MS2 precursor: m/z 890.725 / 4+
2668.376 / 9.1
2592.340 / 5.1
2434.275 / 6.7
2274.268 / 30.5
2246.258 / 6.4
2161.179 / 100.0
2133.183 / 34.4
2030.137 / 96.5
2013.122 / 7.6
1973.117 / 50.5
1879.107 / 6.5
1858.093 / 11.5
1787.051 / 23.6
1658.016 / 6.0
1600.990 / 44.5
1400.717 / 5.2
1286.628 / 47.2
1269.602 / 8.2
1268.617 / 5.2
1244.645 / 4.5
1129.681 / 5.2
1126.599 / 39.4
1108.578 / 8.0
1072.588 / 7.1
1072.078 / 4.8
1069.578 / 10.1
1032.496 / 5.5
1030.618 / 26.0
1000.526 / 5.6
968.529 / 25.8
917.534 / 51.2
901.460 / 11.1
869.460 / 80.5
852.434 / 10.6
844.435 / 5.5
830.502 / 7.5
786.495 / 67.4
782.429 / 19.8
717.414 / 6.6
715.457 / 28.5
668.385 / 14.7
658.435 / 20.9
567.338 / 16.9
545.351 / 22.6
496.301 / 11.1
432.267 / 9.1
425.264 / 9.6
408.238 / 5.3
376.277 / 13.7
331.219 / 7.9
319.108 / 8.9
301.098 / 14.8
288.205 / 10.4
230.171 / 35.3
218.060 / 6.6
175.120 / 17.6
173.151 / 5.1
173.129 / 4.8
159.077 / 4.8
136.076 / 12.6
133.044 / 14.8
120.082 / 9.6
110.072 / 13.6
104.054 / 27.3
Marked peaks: [(104.054, "immonium M"), (110.072, "immonium H"), (133.044, "immonium C(cam)"), (159.077, "int GT"), (175.120, "y1"), (218.060, "int C[+57.0215]G"), (230.171, "whole tag"), (288.205, "y2"), (301.098, "int C[+57.0215]GT-18"), (319.108, "int C[+57.0215]GT"), (331.219, "b1"), (408.238, "y3-17"), (425.264, "y3"), (432.267, "b2"), (496.301, "y4"), (545.351, "b3"), (567.338, "y5"), (658.435, "b4"), (668.385, "y6"), (715.457, "b5"), (782.429, "y7"), (786.495, "b6"), (852.434, "y8-17"), (869.460, "y8"), (917.534, "b7"), (968.529, "y9"), (1030.618, "b8"), (1069.578, "y10"), (1072.588, "b17-17^2"), (1126.599, "y11"), (1129.681, "b9"), (1268.617, "y12-18"), (1269.602, "y12-17"), (1286.628, "y12"), (1600.990, "b11"), (1658.016, "b12"), (1787.051, "b13"), (1858.093, "b14"), (1973.117, "b15"), (2013.122, "b16-17"), (2030.137, "b16"), (2133.183, "a17"), (2161.179, "b17"), (2246.258, "a18"), (2274.268, "b18")]
Putative peptide: [+229.1629]-TTLIGAMLVNK[+229.1629]GEADGMIC[+57.0215]GTVSNTAAHLR - 0.99
Explained intensity: 89%
Bond coverage: 28 of 29
Protein: Malic enzyme (NAD-binding) (maeA, Q0K6Z3)
Residues: 554-583
Protein's organism: Cupriavidus necator
Residues the ladder does not order: N10-K11

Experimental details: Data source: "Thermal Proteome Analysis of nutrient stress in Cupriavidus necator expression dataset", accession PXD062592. Taxon: Cupriavidus necator H16. The study examines how Cupriavidus necator H16 responds to nitrogen limitation, which induces PHA bioplastic production. Cells were grown 48 h in minimal gluconate medium with full or limited ammonium. They were compared by expression proteomics and by TMT-labelled thermal proteome profiling of intact cells across a heat gradient. The sample: strain: H16; material: cells. The sample was digested using trypsin. The peptides were measured on Q Exactive. Fragment peaks have been charge-reduced to 1+ wherever their charge could be determined.